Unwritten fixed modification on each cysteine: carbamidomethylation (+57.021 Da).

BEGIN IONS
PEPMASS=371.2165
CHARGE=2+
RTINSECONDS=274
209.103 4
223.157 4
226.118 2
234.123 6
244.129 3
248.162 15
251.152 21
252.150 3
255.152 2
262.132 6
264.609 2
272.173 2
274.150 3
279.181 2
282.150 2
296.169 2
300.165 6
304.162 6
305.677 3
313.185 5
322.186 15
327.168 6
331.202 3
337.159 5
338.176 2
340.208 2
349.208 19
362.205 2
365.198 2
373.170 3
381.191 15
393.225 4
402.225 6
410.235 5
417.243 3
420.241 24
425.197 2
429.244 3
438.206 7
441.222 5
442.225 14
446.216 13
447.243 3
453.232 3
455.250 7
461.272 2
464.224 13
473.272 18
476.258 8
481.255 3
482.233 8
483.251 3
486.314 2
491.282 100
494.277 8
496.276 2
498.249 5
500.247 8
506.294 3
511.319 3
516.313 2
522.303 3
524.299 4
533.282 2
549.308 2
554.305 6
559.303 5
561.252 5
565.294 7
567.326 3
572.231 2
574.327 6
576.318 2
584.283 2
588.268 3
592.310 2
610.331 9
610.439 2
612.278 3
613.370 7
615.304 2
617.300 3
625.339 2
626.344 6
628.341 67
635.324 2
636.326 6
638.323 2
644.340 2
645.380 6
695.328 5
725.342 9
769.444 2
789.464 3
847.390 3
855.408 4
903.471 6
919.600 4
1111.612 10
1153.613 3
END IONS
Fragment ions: y2 +TK = 248.162, y3 +T = 349.208, y4 +A = 420.241, y5 +A = 491.282, y6 +H = 628.341, b2 +LH = 251.152, b3 +A = 322.186, b4 +A = 393.225, b5 +T = 494.277, y3-H2O = 331.202, y5-H2O = 473.272, y6-H2O = 610.331, b5-H2O = 476.258, a2 = 223.157, prec-H2O 2+ = 362.205, int(HA) = 209.103, int(AAT-H2O) = 226.118, int(AAT) = 244.129, int(HAAT) = 381.191
Candidates, best first:
1. LHAATTK	almost certain, 98%
Modifications: none | Molecular formula: C32H56N10O10 | Calculated mass: 740.4181 Da | Error: +0.5 ppm | Matched intensity: 51% | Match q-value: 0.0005 | Taxon: Mus musculus | Measured neutral mass: 740.418 Da | Stretches of unproven order: T6-K7

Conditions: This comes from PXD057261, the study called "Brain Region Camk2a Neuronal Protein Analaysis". Source organism: Mus musculus. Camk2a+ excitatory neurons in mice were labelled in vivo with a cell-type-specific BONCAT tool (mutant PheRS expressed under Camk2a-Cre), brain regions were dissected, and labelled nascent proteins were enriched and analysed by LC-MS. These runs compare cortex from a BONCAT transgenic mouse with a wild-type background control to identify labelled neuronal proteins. The sample: extract: BONCAT-labelled protein enrichment (DBCO beads). Digest: trypsin. Which instrument? timsTOF Pro.